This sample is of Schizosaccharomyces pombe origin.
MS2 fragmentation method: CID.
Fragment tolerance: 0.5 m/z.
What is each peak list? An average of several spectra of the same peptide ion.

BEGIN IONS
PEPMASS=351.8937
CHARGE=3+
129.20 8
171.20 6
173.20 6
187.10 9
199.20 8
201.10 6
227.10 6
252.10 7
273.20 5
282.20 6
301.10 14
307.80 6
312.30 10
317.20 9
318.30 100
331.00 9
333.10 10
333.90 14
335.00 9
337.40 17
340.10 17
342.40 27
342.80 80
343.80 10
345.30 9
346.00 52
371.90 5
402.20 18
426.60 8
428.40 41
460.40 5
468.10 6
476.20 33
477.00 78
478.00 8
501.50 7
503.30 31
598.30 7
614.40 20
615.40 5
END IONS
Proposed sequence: TPIKPSLLGK
Confidence: 0.99
Modifications: none | Elemental formula: C49H88N12O13 | Monoisotopic mass: 1052.6594 Da | Backbone bonds with an ion: 5 of 9 | Protein's organism: Schizosaccharomyces pombe
Fragment assignments: 129.20 -> y1-H2O, 171.20 -> a2, 187.10 -> y2-NH3, 199.20 -> b2, 307.80 -> y6²⁺, 312.30 -> b3, 317.20 -> y3, 318.30 -> y9³⁺, 346.00 -> precursor-H2O³⁺, 371.90 -> y7²⁺, 428.40 -> y8²⁺, 477.00 -> y9²⁺, 614.40 -> y6, 615.40 -> y6 iso1